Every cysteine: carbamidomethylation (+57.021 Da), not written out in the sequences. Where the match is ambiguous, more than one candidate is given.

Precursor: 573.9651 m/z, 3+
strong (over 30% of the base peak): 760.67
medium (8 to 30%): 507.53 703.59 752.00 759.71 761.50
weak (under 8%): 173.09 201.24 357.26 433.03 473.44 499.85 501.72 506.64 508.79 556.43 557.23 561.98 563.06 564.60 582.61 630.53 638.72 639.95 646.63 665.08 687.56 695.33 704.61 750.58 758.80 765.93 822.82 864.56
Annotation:
- 703.59: y12^2
- 557.23: b5
- 582.61: y10^2
- 501.72: b9^2
- 508.79: y9^2
- 695.33: b13^2
Interpretation: QSVIEM[Oxidation]ANLDGSKRR (confidence 0.90)
Formula: C69H122N24O25S; Theoretical neutral mass: 1718.8734 Da; Explained intensity: 17%; Cleavages seen: 5 of 14; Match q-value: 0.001; Residues the ladder does not order: Q1-V3, I4-E5, A7-L9, D10-K13

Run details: Peptides were generated by digestion with trypsin. Spectra were acquired on LTQ Orbitrap Velos. MS2 resolution: low (0.5 m/z tolerance).